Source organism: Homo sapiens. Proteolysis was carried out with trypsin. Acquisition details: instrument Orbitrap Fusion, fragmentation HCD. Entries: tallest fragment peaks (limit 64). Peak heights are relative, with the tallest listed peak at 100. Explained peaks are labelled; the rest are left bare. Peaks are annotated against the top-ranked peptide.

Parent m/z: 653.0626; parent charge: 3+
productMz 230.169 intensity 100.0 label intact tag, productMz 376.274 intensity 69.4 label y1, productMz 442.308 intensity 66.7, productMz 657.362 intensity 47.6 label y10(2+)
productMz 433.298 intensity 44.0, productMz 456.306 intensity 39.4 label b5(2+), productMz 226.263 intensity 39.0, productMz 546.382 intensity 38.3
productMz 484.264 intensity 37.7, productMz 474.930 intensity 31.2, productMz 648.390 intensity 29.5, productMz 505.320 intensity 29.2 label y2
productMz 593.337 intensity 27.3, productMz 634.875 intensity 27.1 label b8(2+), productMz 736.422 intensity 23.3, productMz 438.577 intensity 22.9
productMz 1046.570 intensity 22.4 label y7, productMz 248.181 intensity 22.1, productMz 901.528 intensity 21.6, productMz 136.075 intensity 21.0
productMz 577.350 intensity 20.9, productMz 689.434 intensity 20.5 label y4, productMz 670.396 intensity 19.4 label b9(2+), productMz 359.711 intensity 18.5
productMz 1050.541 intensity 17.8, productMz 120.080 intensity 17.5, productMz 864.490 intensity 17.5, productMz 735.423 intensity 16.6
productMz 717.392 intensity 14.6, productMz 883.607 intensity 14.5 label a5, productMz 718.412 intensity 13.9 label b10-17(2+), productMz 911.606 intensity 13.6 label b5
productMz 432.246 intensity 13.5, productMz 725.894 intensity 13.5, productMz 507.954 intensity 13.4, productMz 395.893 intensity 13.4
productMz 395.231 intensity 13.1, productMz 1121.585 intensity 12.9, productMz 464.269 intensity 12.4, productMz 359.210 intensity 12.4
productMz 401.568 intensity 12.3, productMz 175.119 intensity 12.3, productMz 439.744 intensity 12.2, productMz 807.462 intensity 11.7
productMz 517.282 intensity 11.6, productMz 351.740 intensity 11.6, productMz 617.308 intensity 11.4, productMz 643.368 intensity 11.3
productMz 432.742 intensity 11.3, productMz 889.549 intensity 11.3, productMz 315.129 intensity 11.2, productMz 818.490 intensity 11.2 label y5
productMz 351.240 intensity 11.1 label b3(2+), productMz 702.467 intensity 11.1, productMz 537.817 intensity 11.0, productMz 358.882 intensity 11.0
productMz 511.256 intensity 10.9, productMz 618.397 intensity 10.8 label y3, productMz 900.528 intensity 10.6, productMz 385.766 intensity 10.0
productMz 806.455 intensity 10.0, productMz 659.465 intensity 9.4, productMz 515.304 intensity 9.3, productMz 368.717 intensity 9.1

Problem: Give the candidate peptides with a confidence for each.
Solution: [TMT6plex]-GK[TMT6plex]GPLPMEAIEK[TMT6plex]
Confidence: 99%

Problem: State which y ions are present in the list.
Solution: y1, y2, y3, y4, y5, y7 and y10.

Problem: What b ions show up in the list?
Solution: b3, b5, b8 and b9.

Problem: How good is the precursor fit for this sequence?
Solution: Taking 653.0635 as the calculated m/z, the error equals -1.4 ppm.